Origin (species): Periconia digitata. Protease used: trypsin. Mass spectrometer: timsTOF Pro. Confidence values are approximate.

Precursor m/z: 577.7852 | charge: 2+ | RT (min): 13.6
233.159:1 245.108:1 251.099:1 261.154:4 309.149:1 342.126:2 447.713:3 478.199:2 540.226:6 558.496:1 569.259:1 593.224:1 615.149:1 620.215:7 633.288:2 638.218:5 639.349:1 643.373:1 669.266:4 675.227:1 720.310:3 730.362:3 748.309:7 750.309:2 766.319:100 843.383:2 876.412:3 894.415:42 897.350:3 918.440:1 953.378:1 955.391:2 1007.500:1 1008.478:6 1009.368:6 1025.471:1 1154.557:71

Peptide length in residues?
Its length is 9 residues.

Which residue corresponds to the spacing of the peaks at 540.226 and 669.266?
The gap comes to 129.040. The residue that fits is glutamate (E), residue mass 129.043.

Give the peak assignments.
766.32 is y6 | 894.42 is y7 | 748.31 is y6-H2O | 620.22 is internal PEDYD | 540.23 is y4 | 669.27 is y5 | 261.15 is b2 | 447.71 is y7++ | 876.41 is b7-NH3 | 730.36 is b6 | 342.13 is internal PED | 245.11 is y2-NH3 | 233.16 is a2 | 1007.50 is y8

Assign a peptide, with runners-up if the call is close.
1) FIKPEDYDK 0.99

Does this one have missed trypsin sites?
There are none.